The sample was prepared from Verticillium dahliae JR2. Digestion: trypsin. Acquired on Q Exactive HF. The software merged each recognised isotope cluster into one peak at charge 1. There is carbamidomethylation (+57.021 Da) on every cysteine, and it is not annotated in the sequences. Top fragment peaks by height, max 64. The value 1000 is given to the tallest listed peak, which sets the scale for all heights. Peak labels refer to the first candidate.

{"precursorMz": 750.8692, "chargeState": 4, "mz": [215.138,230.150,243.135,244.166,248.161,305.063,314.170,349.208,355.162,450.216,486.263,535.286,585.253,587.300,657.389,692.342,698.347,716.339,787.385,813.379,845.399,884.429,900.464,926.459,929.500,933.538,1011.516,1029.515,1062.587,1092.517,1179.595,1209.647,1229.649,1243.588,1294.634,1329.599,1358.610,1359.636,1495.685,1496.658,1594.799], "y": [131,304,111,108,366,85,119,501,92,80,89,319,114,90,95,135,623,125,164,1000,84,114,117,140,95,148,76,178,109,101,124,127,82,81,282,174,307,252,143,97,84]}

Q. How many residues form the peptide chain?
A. 25 residues.

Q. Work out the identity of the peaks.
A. 248.16 -> y2 +TK, 349.21 -> y3 +T, 535.29 -> y4 +W, 698.35 -> y5 +Y, 813.38 -> y6 +D, 926.46 -> y7 +L, 1243.59 -> y10 +GM(ox)L, 1358.61 -> y11 +N(deam), 1495.69 -> y12 +H, 314.17 -> b3 +ALE, 787.39 -> b7, 900.46 -> b8 +L, 1029.52 -> b9 +E, 692.34 -> b18+++, 230.15 -> y2-H2O, 1179.60 -> y10-CH4SO, 1294.63 -> y11-CH4SO, 1011.52 -> b9-H2O, 215.14 -> internal TI, 243.14 -> internal LE

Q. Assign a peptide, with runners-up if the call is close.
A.
  ALEETKDLEYTIVHN(deam)GM(ox)LLDYWTTK, confident

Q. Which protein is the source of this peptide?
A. NmrA-like domain-containing protein (BJF96_g10301, A0AA44W7I1), residues 128 to 152.